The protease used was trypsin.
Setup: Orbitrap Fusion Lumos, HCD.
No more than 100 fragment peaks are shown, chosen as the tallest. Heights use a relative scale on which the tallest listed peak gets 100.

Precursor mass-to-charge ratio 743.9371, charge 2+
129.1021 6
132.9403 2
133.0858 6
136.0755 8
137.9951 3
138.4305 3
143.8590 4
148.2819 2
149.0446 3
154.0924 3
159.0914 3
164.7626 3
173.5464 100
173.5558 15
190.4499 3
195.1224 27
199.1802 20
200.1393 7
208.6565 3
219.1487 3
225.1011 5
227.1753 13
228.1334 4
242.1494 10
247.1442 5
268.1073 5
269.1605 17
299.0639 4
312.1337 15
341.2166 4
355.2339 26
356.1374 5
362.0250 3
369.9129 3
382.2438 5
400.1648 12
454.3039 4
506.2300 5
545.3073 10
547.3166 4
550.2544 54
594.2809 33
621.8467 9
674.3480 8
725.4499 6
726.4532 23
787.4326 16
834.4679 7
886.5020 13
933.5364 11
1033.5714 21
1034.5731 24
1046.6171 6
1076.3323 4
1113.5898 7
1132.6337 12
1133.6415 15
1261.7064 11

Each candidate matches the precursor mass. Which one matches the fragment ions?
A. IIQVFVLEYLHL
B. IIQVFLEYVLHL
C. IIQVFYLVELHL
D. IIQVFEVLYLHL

IIQVFVLEYLHL, choice A. Compare the matched b and y ions: 11 for A, 8 for B, 8 for C and 9 for D.

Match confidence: 99%
Fragment ions: 355.23 (b3) | 1034.57 (y8 isotope) | 1033.57 (y8) | 199.18 (a2) | 269.16 (y2) | 787.43 (y6) | 1133.64 (y9 isotope) | 886.50 (y7) | 227.18 (b2) | 1132.63 (y9) | 545.31 (y4) | 621.85 (y10-H2O²⁺) | 674.35 (y5) | 136.08 (Imm-Y) | 382.24 (y3) | 454.30 (b4) | 341.22 (internal IQV)